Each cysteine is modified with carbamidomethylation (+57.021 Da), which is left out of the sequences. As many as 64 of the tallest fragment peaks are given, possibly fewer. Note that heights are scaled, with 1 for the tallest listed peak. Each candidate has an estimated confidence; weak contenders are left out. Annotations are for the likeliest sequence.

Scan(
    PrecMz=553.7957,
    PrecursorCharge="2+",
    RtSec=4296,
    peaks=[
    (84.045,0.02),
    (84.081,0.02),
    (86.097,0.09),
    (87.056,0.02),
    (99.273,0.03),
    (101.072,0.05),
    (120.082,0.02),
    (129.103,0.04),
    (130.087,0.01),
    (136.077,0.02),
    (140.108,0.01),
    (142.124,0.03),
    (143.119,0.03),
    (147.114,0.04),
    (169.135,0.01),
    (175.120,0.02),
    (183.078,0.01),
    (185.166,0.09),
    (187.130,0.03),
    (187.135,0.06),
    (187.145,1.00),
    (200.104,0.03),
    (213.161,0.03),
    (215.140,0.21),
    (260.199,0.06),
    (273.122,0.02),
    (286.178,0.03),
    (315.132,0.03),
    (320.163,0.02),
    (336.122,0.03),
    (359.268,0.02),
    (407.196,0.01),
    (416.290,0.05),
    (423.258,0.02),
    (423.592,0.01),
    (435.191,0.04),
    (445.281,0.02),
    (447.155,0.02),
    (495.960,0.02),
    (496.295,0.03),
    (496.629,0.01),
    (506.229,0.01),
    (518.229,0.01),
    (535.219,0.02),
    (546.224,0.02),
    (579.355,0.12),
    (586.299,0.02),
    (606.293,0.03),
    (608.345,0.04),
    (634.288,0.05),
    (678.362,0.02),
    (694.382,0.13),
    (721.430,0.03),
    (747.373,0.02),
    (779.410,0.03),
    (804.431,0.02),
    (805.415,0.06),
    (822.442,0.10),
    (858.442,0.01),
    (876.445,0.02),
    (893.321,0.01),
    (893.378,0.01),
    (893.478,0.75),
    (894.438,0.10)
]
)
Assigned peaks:
| m/z | ion |
|---|---|
| 175.120 | y1 +R |
| 678.362 | y5 |
| 779.410 | y6 +T |
| 894.438 | y7 +D |
| 213.161 | b2 +LV |
| 185.166 | a2 |
| 86.097 | Imm-L/I |
| 120.082 | Imm-F |
Possible identities:
1) LVDTGDK[Propionyl]FR, 0.40
Observed mass: 1105.577 Da

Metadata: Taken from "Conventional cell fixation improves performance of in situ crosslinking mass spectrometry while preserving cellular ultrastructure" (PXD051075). The study's record names Escherichia coli and Homo sapiens. Enzyme used for proteolysis: trypsin. Run on Orbitrap Eclipse, fragmented with HCD.